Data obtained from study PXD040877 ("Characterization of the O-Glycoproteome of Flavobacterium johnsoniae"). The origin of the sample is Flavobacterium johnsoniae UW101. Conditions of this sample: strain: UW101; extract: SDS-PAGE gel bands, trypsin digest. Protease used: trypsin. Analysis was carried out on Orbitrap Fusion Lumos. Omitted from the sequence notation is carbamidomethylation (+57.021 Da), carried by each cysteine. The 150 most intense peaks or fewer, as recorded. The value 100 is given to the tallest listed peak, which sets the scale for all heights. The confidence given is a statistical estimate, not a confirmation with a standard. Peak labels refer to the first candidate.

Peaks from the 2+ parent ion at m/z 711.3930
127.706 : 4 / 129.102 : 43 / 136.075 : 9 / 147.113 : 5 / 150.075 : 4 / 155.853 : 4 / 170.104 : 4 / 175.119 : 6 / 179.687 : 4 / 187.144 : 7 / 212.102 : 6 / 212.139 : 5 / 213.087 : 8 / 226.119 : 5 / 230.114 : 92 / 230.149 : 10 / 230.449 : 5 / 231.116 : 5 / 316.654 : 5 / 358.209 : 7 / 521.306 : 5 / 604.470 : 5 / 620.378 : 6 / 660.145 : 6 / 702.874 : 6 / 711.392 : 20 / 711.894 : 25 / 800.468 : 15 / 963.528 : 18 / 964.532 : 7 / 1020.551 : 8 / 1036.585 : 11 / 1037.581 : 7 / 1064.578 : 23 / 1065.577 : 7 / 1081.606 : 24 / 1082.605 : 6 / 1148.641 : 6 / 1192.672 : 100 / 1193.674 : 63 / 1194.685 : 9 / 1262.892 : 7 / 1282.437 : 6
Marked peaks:
1192.672  b9
230.114  y2
1193.674  b9 iso1
711.894  prec++ iso1
1064.578  b8
711.392  prec++
963.528  b7
800.468  b6
1036.585  a8
230.149  internal-TK
136.075  Y immonium
1194.685  b9 iso2
213.087  y2-NH3
358.209  y3
964.532  b7 iso1
1037.581  a8 iso1
1065.577  b8 iso1
702.874  prec-NH3++
620.378  b5-NH3
212.102  y2-H2O
231.116  y2 iso1
212.139  internal-TK-H2O
521.306  b4-NH3
First choice: [Delta:H(2)C(2)]-LRLEVYYTKPN - very low